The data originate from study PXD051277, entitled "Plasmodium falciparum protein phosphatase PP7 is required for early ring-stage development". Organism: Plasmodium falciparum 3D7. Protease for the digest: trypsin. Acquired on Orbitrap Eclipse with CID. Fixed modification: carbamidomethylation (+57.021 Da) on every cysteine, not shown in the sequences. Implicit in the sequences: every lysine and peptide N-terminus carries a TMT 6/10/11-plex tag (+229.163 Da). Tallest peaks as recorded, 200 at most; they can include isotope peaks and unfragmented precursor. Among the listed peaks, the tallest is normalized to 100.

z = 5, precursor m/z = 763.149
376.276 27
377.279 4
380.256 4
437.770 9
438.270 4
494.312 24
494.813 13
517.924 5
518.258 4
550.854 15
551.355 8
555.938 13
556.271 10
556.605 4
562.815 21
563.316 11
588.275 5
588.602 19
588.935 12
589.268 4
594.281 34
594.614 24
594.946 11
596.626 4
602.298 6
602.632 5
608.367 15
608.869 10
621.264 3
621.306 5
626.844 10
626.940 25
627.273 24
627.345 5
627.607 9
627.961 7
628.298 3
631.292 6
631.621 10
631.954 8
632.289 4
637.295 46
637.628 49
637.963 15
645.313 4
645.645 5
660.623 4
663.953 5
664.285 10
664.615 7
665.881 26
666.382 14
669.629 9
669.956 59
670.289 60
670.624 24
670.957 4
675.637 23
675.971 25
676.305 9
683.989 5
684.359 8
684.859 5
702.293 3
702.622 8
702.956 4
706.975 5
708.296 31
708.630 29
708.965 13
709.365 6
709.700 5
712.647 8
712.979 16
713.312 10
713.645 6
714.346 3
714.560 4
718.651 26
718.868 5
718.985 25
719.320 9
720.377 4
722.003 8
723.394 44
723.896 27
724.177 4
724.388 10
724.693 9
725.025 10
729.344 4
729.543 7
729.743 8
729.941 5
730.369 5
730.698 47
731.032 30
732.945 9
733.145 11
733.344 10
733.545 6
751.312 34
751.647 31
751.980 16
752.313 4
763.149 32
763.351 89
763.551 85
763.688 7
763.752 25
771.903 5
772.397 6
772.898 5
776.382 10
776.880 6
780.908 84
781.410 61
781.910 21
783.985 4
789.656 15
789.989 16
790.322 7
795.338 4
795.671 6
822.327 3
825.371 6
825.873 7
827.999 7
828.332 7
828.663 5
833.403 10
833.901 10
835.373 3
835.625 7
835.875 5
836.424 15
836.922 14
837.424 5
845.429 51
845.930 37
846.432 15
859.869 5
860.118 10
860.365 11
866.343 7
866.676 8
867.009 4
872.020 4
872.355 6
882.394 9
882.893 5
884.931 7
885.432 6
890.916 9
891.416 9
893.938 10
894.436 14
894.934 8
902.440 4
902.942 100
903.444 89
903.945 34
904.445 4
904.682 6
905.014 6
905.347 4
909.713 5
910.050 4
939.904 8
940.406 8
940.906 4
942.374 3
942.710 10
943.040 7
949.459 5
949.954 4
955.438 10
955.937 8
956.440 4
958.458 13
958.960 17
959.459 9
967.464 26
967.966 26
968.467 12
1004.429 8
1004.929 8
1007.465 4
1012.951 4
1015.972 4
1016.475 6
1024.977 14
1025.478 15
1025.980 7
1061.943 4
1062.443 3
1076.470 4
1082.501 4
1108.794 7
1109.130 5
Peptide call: KNHGNDQDS[+79.9663]DNDEDEDDDDIIDRNIK, near certain, 98%
PTMs: phosphorylation on S9; Elemental formula: C142[13C]12H243N41[15N]3O66P; Calculated mass: 3810.7062 Da; From protein: phosphatidate phosphatase (PF3D7_0303200, O77317); Order not shown by the fragments: K1-D6, S9-D10, R23-I25
Identified fragments:
- y1+, 376.276
- y1+ M+1, 377.279
- y4++, 380.256
- y5++, 437.770
- y5++ M+1, 438.270
- y6++, 494.312
- y6++ M+1, 494.813
- y7++, 550.854
- y7++ M+1, 551.355
- b6++, 562.815
- b6++ M+1, 563.316
- b11+++, 588.602
- b11+++ M+1, 588.935
- b11+++ M+2, 589.268
- y13+++, 602.298
- y13+++ M+1, 602.632
- y8++, 608.367
- y8++ M+1, 608.869
- b7++, 626.844
- b12+++, 626.940
- b12+++ M+1, 627.273
- b7++ M+1, 627.345
- b12+++ M+2, 627.607
- y14+++, 645.313
- y14+++ M+1, 645.645
- y9++, 665.881
- y9++ M+1, 666.382
- b13+++, 669.956
- b13+++ M+1, 670.289
- b13+++ M+2, 670.624
- b13+++ M+3, 670.957
- b8++, 684.359
- b8++ M+1, 684.859
- b14+++, 708.296
- b14+++ M+1, 708.630
- b14+++ M+2, 708.965
- b9-H3PO4++, 718.868
- y10++, 723.394
- y10++ M+1, 723.896
- b15+++, 751.312
- b15+++ M+1, 751.647
- b15+++ M+2, 751.980
- b15+++ M+3, 752.313
- precursor^5, 763.149
- precursor^5 M+1, 763.351
- precursor^5 M+2, 763.551
- precursor^5 M+3, 763.752
- y11-H2O++, 771.903
- y11-NH3++, 772.397
- y11-NH3++ M+1, 772.898
- b10-H3PO4++, 776.382
- b10-H3PO4++ M+1, 776.880
- y11++, 780.908
- y11++ M+1, 781.410
- y11++ M+2, 781.910
- b16+++, 789.656
- b16+++ M+1, 789.989
- b16+++ M+2, 790.322
- b10++, 825.371
- b10++ M+1, 825.873
- b17+++, 827.999
- b17+++ M+1, 828.332
- b17+++ M+2, 828.663
- b11-H3PO4++, 833.403
- b11-H3PO4++ M+1, 833.901
- y12-H2O++, 836.424
- y12-H2O++ M+1, 836.922
- y12-H2O++ M+2, 837.424
- y12++, 845.429
- y12++ M+1, 845.930
- y12++ M+2, 846.432
- b18+++, 866.343
- b18+++ M+1, 866.676
- b18+++ M+2, 867.009
- b11++, 882.394
- b11++ M+1, 882.893
- b12-H3PO4++, 890.916
- b12-H3PO4++ M+1, 891.416
- y13-H2O++, 893.938
- y13-NH3++, 894.436
- y13-NH3++ M+1, 894.934
- y13++, 902.942
- y13++ M+1, 903.444
- y13++ M+2, 903.945
- y13++ M+3, 904.445
- b19+++, 904.682
- b19+++ M+1, 905.014
- b19+++ M+2, 905.347
- b12++, 939.904
- b12++ M+1, 940.406
- b12++ M+2, 940.906
- b20+++, 942.374
- b20+++ M+1, 942.710
- b20+++ M+2, 943.040
- b13-H3PO4++, 955.438
- b13-H3PO4++ M+1, 955.937
- b13-H3PO4++ M+2, 956.440
- y14-H2O++, 958.458
- y14-H2O++ M+1, 958.960
- y14-H2O++ M+2, 959.459
- y14++, 967.464
- y14++ M+1, 967.966
- y14++ M+2, 968.467
- b13++, 1004.429
- b13++ M+1, 1004.929
- b14-H3PO4++, 1012.951
- y15-H2O++, 1015.972
- y15-H2O++ M+1, 1016.475
- y15++, 1024.977
- y15++ M+1, 1025.478
- y15++ M+2, 1025.980
- b14++, 1061.943
- b14++ M+1, 1062.443